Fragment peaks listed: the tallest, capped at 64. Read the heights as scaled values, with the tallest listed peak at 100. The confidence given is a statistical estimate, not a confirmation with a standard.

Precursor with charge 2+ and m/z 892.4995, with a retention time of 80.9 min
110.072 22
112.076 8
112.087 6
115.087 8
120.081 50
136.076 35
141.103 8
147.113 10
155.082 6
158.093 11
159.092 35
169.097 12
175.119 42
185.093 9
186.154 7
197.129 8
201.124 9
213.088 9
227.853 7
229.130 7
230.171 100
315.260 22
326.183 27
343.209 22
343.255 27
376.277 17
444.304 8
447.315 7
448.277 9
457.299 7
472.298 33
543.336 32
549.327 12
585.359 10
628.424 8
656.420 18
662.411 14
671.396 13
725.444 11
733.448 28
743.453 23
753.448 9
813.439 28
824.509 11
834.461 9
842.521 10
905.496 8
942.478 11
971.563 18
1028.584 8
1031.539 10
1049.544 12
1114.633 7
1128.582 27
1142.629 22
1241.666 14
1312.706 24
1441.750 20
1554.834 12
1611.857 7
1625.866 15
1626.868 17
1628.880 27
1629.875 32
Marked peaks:
| m/z | ion |
|---|---|
| 112.087 | R-NH3 immonium |
| 141.103 | int. PA-CO |
| 158.093 | y1-NH3 |
| 159.092 | W immonium |
| 169.097 | int. PA |
| 175.119 | y1 |
| 201.124 | int. LS |
| 229.130 | y2-NH3 |
| 230.171 | tag ion |
| 315.260 | a1 |
| 326.183 | y3-NH3 |
| 343.209 | y3 |
| 343.255 | b1 |
| 444.304 | a2 |
| 472.298 | b2 |
| 543.336 | b3 |
| 628.424 | a4 |
| 656.420 | b4 |
| 725.444 | b5-H2O |
| 743.453 | b5 |
| 813.439 | y7 |
| 824.509 | b6-H2O |
| 842.521 | b6 |
| 942.478 | y8 |
| 971.563 | b7 |
| 1028.584 | b8 |
| 1114.633 | a9 |
| 1128.582 | y10 |
| 1142.629 | b9 |
| 1241.666 | y11 |
| 1312.706 | y12 |
| 1441.750 | y13 |
Possible peptides:
#1 [TMT6plex]-LEALSVEGNWLPAR 99%
Molecular formula: C78[13C]4H131N20[15N]O23
Calculated monoisotopic mass: 1782.9831 Da
Precursor mass error: +0.7 ppm
Bonds covered: 11 of 13
Protein match: Protein MBD-R2 (MBD-R2, Q9VGA4)
Location: 221-234
Precursor neutral mass: 1782.984 Da
Order taken from the database: W10-L11, P12-A13

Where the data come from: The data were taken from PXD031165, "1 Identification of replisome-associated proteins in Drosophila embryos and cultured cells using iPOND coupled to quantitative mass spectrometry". The sample derives from Drosophila melanogaster. Conditions of this sample: extract: iPOND streptavidin pull-down of EdU-labelled nascent chromatin; multiplexed conditions: EdU pulse and thymidine chase replicates. Digestion enzyme: trypsin. Fragmentation | HCD.